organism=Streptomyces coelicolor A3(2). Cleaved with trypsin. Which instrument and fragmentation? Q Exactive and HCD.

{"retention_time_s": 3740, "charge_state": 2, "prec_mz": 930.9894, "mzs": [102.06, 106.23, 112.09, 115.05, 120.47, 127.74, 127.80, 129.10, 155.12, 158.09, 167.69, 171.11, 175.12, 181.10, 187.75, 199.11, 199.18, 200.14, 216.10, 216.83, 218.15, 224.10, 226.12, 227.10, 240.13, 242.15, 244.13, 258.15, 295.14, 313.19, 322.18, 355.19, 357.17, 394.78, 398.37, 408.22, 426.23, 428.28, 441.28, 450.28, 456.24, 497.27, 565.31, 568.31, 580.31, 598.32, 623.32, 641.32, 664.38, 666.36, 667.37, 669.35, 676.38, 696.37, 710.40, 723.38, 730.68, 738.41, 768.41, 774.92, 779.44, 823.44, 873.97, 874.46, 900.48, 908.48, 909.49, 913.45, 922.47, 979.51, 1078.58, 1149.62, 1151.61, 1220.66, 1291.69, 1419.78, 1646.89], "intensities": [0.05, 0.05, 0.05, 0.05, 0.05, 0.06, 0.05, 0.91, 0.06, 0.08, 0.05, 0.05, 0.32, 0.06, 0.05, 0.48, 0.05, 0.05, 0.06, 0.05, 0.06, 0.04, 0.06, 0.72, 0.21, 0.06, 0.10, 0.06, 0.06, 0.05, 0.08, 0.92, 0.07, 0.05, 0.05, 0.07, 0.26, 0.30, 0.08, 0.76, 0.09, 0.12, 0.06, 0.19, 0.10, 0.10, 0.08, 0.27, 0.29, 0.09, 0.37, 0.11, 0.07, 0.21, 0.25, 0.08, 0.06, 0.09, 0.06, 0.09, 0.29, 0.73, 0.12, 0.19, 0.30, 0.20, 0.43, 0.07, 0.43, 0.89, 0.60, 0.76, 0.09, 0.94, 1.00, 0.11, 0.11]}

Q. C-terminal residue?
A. Residue: arginine (R).

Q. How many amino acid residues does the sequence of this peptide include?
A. 17 residues in total.

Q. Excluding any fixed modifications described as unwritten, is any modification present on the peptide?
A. Yes, list carbamylation on the N-terminus.

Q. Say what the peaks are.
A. imm E = 102.06, imm R-NH3 = 112.09, b(1)+ = 115.05, y(1)-NH3+ = 158.09, internal AV = 171.11, y(1)+ = 175.12, internal TP-H2O = 181.10, internal TP = 199.11, internal KA = 200.14, b(2)+ = 216.10, internal PE = 227.10, internal EK-H2O = 240.13, internal AAV = 242.15, internal DK = 244.13, internal EK = 258.15, b(3)-H2O+ = 295.14, internal AAAV = 313.19, y(2)+ = 322.18, internal PEK = 355.19, internal PEKA = 426.23, y(3)+ = 450.28, internal TPEK = 456.24, internal PEKAA = 497.27, y(4)+ = 565.31, internal PEKAAA = 568.31, b(12)++ = 598.32, b(6)-H2O+ = 623.32, b(6)+ = 641.32, y(5)+ = 666.36, y(13)++ = 710.40, y(14)++ = 774.92, y(6)+ = 779.44, y(15)++ = 823.44, y(16)++ = 873.97, y(7)+ = 908.48, p-NH3++ = 922.47, y(8)+ = 979.51, y(9)+ = 1078.58, y(10)+ = 1149.62, y(11)+ = 1220.66, y(12)+ = 1291.69, y(13)+ = 1419.78

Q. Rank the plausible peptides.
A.
- [Carbamyl]-ATPEKAAAVAELTDKFR (90%)

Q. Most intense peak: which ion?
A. That peak, m/z 1291.69, is y(12)+: the last 12 residues (AAAVAELTDKFR), charge 1+.

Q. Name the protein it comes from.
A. Large ribosomal subunit protein uL10 (rplJ, P41103), residues 2 to 18.